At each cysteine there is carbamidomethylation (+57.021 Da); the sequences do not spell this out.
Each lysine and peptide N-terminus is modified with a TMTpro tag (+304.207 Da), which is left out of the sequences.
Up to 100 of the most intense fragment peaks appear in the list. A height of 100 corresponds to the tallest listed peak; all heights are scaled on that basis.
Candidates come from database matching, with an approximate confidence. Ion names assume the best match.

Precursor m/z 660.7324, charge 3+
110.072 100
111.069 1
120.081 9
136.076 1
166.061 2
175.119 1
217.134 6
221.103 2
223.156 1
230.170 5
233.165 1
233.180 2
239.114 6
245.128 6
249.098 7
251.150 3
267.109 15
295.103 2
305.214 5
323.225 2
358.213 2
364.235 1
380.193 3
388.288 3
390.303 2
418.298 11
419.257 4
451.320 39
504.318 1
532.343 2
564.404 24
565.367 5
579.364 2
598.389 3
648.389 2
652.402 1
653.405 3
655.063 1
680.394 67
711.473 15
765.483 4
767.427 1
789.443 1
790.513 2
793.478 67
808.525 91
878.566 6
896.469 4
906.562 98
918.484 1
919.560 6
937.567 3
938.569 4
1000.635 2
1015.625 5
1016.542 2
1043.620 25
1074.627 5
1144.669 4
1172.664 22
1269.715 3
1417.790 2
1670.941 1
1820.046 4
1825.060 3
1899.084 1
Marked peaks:
| m/z | ion |
|---|---|
| 451.320 | y1 +K |
| 564.404 | y2 +L |
| 711.473 | y3 +F |
| 808.525 | y4 +P |
| 937.567 | y5 +E |
| 1074.627 | y6 +H |
| 418.298 | b1 +L |
| 565.367 | b2 +F |
| 680.394 | b3 +D |
| 793.478 | b4 +I |
| 906.562 | b5 +L |
| 1043.620 | b6 +H |
| 1172.664 | b7 +E |
| 1269.715 | b8 +P |
| 790.513 | y4-H2O |
| 919.560 | y5-H2O |
| 390.303 | a1 |
| 652.402 | a3 |
| 765.483 | a4 |
| 878.566 | a5 |
| 1015.625 | a6 |
| 1144.669 | a7 |
| 655.063 | precursor-NH3+++ |
| 217.134 | int PF-CO |
| 223.156 | int LH-CO |
| 239.114 | int HE-CO |
| 245.128 | int PF |
| 249.098 | int HE-H2O |
| 251.150 | int LH |
| 267.109 | int HE |
| 358.213 | int PFL |
| 364.235 | int ILH |
| 380.193 | int LHE |
| 110.072 | imm(H) |
| 120.081 | imm(F) |
| 305.214 | cleaved tag |
| 938.569 | y5 M+1 |
Proposed sequence: LFDILHEPFLK [secure]
Elemental formula: C84[13C]14H152N16[15N]4O22
Mass error: +0.6 ppm
Share of listed intensity explained: 91%
Bond coverage: 10 of 10
Source protein: DNA excision repair protein ERCC-1 (ERCC1, A0A9F5J830)
Residues whose order the peaks leave open: none

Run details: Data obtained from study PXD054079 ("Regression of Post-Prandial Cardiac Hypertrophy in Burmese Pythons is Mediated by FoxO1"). Material from Python bivittatus was analysed. Experimental condition: material: heart ventricle tissue; mixed: pooled feeding timepoints (TMT multiplex). Enzymatic digestion was performed using trypsin. Instrument for these spectra: Q Exactive HF-X. Multiply charged fragments may be listed at their singly charged m/z, since the data were charge-deconvoluted.